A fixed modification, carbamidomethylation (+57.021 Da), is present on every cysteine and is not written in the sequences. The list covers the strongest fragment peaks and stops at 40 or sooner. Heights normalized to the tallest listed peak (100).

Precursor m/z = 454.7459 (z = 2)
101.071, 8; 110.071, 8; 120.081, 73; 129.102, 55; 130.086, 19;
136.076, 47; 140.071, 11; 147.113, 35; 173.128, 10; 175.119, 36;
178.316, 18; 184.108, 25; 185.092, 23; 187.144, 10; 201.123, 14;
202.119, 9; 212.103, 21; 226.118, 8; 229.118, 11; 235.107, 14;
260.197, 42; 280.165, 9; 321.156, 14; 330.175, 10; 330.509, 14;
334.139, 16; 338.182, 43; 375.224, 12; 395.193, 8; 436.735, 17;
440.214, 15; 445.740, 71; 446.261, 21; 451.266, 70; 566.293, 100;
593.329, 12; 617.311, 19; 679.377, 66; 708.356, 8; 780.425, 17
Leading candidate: QTLDIYR - firm, 99%
PTMs: none
Elemental formula: C40H65N11O13
Monoisotopic mass: 907.4763 Da
Mass error: +1.0 ppm
Share of listed intensity explained: 52%
Backbone bonds with an ion: 6 of 6
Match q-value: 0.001
Observed mass: 907.477 Da
Peak labels: 101.071 -> a1; 136.076 -> imm(Y); 175.119 -> y1; 201.123 -> internal LD-CO; 202.119 -> a2; 212.103 -> b2-H2O; 229.118 -> internal LD; 321.156 -> y2-NH3; 338.182 -> y2; 440.214 -> b4-H2O; 445.740 -> parent-H2O++; 451.266 -> y3; 566.293 -> y4; 679.377 -> y5; 780.425 -> y6
Probably co-isolated: KDKEGKPSYADFADLK, 4+, precursor 453.74. Ions: 147.113 -> y1; 260.197 -> y2; 375.224 -> y3; 446.261 -> y4; 593.329 -> y5; 708.356 -> y6

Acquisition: The sample: organism: Homo sapiens; method: Orbitrap Fusion Lumos, trypsin digest, EThcD. Digestion was done with trypsin. Fragment ions were generated by HCD.